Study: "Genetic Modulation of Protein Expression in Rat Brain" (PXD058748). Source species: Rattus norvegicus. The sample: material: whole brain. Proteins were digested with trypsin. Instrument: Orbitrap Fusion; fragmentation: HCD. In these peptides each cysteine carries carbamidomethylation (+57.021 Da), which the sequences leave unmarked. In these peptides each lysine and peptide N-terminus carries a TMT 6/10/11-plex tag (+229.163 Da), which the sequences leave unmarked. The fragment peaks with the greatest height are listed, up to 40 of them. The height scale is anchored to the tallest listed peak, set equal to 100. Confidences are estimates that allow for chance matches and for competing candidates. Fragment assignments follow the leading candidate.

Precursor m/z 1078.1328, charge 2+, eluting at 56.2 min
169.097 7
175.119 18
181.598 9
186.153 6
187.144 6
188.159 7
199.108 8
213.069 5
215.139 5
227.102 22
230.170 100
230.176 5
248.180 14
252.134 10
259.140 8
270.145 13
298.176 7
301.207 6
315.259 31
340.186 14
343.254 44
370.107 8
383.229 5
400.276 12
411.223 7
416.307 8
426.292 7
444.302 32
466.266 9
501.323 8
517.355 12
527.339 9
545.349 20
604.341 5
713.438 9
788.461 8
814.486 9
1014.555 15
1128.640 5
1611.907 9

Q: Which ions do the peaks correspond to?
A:
175.119	y1
604.341	y6
788.461	y8
1014.555	y10
343.254	b1
444.302	b2
545.349	b3
713.438	b5
814.486	b6
259.140	y2-NH3
426.292	b2-H2O
527.339	b3-H2O
315.259	a1
416.307	a2
517.355	a3
169.097	internal-PA
187.144	internal-TL-CO
199.108	internal-TP
215.139	internal-TL
227.102	internal-PE
252.134	internal-TPA-H2O
270.145	internal-TPA
340.186	internal-LPE
383.229	internal-PATL
411.223	internal-PEIA
230.170	whole tag

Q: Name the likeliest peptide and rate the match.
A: LTTPATLTLPEIAASGLTR (99%)

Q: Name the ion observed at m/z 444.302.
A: m/z 444.302 is labelled b2, which refers to the first 2 residues (LT), charge 1+.

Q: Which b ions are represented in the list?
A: b1, b2, b3, b5 and b6.